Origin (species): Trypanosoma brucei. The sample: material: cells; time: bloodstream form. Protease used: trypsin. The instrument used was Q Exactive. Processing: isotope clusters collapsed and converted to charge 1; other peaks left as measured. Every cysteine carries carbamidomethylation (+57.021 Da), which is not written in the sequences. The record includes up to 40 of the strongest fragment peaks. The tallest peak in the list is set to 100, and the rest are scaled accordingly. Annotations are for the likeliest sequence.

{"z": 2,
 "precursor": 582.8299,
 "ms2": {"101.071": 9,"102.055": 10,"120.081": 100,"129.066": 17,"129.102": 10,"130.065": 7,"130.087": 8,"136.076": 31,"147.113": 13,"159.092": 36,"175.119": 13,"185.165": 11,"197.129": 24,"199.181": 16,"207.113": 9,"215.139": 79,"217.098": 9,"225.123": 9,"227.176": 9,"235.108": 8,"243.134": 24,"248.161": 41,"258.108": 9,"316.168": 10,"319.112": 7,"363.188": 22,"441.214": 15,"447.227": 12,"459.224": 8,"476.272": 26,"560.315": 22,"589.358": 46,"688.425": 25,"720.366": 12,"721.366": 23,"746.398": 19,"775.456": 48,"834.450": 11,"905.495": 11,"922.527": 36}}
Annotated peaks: 147.11 y1; 248.16 y2; 363.19 y3; 476.27 y4; 589.36 y5; 688.43 y6; 775.46 y7; 922.53 y8; 243.13 b2; 129.10 y1-H2O; 130.09 y1-NH3; 905.50 y8-NH3; 225.12 b2-H2O; 459.22 b4-H2O; 102.06 a1; 215.14 a2; 199.18 internal-LL-CO; 207.11 internal-FS-CO; 217.10 internal-FS-H2O; 227.18 internal-LL; 235.11 internal-FS; 120.08 immonium F
Sequences that fit:
  ELFSVLLDTK	0.99
Modifications: none
Monoisotopic mass: 1163.6438 Da
Intensity explained: 66%
Cleavages seen: 8 of 9
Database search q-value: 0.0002